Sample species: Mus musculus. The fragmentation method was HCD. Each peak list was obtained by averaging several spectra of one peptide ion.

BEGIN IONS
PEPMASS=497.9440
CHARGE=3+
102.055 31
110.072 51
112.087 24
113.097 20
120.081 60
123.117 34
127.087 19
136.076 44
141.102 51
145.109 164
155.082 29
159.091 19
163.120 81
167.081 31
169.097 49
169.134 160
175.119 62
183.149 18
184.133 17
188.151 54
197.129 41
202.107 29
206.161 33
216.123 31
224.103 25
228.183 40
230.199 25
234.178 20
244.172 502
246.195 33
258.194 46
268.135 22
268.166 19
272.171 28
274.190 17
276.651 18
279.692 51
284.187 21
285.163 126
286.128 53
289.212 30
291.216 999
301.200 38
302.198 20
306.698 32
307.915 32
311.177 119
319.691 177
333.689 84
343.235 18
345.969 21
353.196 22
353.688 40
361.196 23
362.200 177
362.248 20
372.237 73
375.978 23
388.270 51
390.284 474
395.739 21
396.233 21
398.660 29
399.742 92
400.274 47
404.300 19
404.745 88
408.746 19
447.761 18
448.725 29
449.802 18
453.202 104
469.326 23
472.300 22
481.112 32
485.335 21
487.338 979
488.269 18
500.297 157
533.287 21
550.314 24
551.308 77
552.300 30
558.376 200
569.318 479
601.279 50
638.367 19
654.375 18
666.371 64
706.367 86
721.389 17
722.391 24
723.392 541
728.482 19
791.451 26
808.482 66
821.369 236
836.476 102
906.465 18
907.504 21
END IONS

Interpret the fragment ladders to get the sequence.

The precursor appears at m/z 497.9440 with charge 3+; its neutral mass is 1490.810 Da.

y series, C-terminal residue first, counted from water plus a proton (19.018):
y1 291.216: +272.198 = K(+144.10)
y2 390.284: +99.068 = V
y3 487.338: +97.054 = P
y4 558.376: +71.038 = A
y6 728.482: +170.106 = a mass that would fit A + V, or G + L/I
Final y -> MH+: 763.34 = a gap, not read here

With a proton (1.007) as the starting point, the b ladder from the N-terminus reads:
b1 258.194: +257.187 = L/I with the terminal +144.10
b2 372.237: +114.043 = N
b3 500.297: +128.060 = Q
b 821.369: +321.072 = a gap, not read here

Joining the ladders at b 500.297 and y 728.482: 264.05 = a gap, not read here
Joining the ladders at b 821.369 and y 728.482: 57.03 = G
Joining the ladders at b 821.369 and y 558.376: 113.08 = L/I

Combined: [iTRAQ4plex]-LNQ{264.05}GLAPVK[iTRAQ4plex]. These steps give only the mass of each gap. L = Leu or Ile.

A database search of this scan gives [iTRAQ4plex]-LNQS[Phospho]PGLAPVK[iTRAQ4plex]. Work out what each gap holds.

264.05: S[Phospho]P, 264.051 by calculation
Peptide mass: 1490.810 Da (calculated).

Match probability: 0.99
What each peak is:
127.087  internal PG-CO
141.102  internal AP-CO
145.109  intact tag
155.082  internal PG
169.097  internal AP
169.134  internal PV-CO
197.129  internal PV
230.199  a1
244.172  y3++
258.194  b1
268.166  internal PGL
274.190  y1-NH3
279.692  y4++
291.216  y1
372.237  b2
390.284  y2
469.326  y3-H2O
472.300  a3
487.338  y3
500.297  b3
558.376  y4
569.318  b4-H3PO4
666.371  b5-H3PO4
723.392  b6-H3PO4
728.482  y6
821.369  b6
836.476  b7-H3PO4